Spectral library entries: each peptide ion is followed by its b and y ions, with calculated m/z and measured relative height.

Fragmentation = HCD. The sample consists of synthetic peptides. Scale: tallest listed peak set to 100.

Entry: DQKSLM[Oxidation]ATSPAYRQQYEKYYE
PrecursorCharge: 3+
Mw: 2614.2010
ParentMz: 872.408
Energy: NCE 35
MZ: [311.12, 244.09, 459.22, 148.06, 602.28, 372.19, 572.30, 474.19, 719.34, 819.38, 861.42, 1007.47, 1022.46, 790.38, 731.32, 948.94, 862.90, 913.42, 1071.52, 360.17, 733.36, 1122.52, 1146.55, 395.69]
int: [100, 81, 52, 26, 23, 21, 14, 10, 9, 9, 9, 9, 9, 8, 7, 7, 6, 6, 6, 5, 5, 5, 4, 2]
ion: ["y2", "b2", "b4", "y1", "y4", "b3", "b5", "y3", "b6", "y12²⁺", "b15²⁺", "b17²⁺", "y16²⁺", "b7", "y5", "y15²⁺", "y13²⁺", "y14²⁺", "b18²⁺", "b6²⁺", "b13²⁺", "y18²⁺", "b11", "b7²⁺"]

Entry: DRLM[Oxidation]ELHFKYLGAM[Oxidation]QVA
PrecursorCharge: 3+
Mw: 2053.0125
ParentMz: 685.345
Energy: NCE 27
MZ: [869.43, 933.46, 795.91, 456.22, 189.12, 731.88, 661.30, 774.38, 911.44, 593.81, 675.34, 760.39, 529.76, 317.18, 1058.51, 464.22]
int: [100, 100, 51, 28, 26, 23, 19, 15, 13, 11, 11, 11, 9, 8, 6, 4]
ion: ["b14²⁺", "b15²⁺", "b13²⁺", "b7²⁺", "y2", "b11²⁺", "b5", "b6", "b7", "b9²⁺", "b10²⁺", "b12²⁺", "b8²⁺", "y3", "b8", "y4"]

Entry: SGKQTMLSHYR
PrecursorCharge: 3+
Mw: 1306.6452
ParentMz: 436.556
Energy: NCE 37
MZ: [562.27, 675.36, 338.18, 475.24, 175.12, 238.12, 502.26, 806.40, 907.45, 281.64, 401.21, 633.30, 145.06, 273.16, 403.70, 1035.50]
int: [100, 56, 52, 35, 31, 23, 19, 16, 13, 12, 9, 9, 5, 4, 3, 3]
ion: ["y4", "y5", "y2", "y3", "y1", "y3²⁺", "b5", "y6", "y7", "y4²⁺", "b4", "b6", "b2", "b3", "y6²⁺", "y8"]